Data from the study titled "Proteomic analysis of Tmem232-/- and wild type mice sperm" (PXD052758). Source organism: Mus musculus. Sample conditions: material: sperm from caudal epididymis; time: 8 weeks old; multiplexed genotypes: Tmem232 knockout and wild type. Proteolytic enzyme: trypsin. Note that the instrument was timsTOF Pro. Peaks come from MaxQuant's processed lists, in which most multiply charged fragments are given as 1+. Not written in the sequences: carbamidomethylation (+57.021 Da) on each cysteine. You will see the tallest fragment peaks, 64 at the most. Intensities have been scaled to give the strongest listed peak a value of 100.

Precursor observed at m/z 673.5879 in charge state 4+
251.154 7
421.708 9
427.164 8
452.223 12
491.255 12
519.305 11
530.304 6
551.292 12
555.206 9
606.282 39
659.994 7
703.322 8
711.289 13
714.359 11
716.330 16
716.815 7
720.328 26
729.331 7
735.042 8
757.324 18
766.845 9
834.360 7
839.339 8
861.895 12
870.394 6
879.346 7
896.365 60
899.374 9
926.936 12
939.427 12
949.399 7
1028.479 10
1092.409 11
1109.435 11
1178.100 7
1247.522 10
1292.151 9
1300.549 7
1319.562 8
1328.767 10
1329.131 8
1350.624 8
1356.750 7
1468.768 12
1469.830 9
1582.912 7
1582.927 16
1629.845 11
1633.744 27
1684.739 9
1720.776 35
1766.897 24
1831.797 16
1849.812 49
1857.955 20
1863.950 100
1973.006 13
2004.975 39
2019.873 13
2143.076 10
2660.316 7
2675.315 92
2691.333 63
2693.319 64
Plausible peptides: {"HLNSVYLKCKILICDNNDQTSR": "firm"}
PTMs: only the fixed ones; Chemical formula: C113H187N35O37S2; Monoisotopic mass: 2690.3269 Da; Bond coverage: 12 of 21; Source protein: CUB and zona pellucida-like domain-containing protein 1 (Cuzd1, P70412); Protein positions: 490-511; Species: Mus musculus; Observed mass: 2690.322 Da; Order not fixed by the main ion series: H1-L2, N3-S4, L7-I11, Q19-R22
What each peak is: y(4) (491.255); y(5) (606.282); y(6) (720.328); y(7) (834.360); y(8) (949.399); y(9) (1109.435); y(16)+++ (659.994); b(2) (251.154); b(4) (452.223); b(5) (551.292); b(6) (714.359); b(11) (1356.750); b(12) (1469.830); b(13) (1582.912); b(15) (1857.955); y(9)-NH3 (1092.409); y(12)-NH3++ (716.330); precursor (2691.333)